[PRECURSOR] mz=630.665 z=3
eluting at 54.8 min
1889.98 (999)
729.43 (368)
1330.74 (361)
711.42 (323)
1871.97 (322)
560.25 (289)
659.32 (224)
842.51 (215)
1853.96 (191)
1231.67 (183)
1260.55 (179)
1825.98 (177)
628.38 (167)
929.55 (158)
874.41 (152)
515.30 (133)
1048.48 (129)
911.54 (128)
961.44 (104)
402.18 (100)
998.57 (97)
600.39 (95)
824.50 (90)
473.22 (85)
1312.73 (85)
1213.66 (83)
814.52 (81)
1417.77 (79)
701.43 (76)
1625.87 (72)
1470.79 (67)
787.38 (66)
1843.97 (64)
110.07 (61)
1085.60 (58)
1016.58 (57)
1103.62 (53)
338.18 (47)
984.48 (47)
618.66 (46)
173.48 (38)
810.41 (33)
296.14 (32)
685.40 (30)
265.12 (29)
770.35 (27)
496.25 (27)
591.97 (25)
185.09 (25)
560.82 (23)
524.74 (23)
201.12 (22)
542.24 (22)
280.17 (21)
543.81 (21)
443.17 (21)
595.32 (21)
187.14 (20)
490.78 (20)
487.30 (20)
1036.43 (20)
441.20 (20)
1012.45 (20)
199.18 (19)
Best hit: RTLGSLTLSSSQVSAHM(+15.99)V
Assignment confidence: 99%
PTMs: oxidation on M17 | Chemical formula: C78H136N24O28S | Calculated monoisotopic mass: 1888.9677 Da | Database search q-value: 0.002 | Taxon: Homo sapiens | Neutral mass: 1888.973 Da
Fragment ions:
- Imm-H, 110.07
- y2-CH4SO, 201.12
- y2, 265.12
- int SAH, 296.14
- y3-CH4SO, 338.18
- y3, 402.18
- int SAHM(+15.99), 443.17
- y4, 473.22
- a5, 487.30
- y5-CH4SO, 496.25
- b5, 515.30
- y10++, 524.74
- y5-H2O, 542.24
- y5, 560.25
- y6-CH4SO, 595.32
- a6, 600.39
- b6, 628.38
- y6, 659.32
- a7, 701.43
- b7-H2O, 711.42
- b7, 729.43
- y7-NH3, 770.35
- y7, 787.38
- y8-CH4SO, 810.41
- a8, 814.52
- b8-H2O, 824.50
- b8, 842.51
- y8, 874.41
- b9-H2O, 911.54
- b9, 929.55
- y9, 961.44
- y10-CH4SO, 984.48
- b10-H2O, 998.57
- b10, 1016.58
- y10, 1048.48
- b11-H2O, 1085.60
- b11, 1103.62
- b12-H2O, 1213.66
- b12, 1231.67
- b13-H2O, 1312.73
- b13, 1330.74
- b14, 1417.77
- b15-H2O, 1470.79
- b16, 1625.87
- p, 1889.98

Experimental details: The sample material stems from Homo sapiens. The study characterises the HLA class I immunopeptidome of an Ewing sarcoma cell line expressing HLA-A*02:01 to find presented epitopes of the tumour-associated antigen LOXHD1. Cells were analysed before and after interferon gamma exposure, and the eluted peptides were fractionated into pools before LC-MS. The samples were not digested with a protease. The mass spectrometer used for acquisition was Orbitrap Fusion.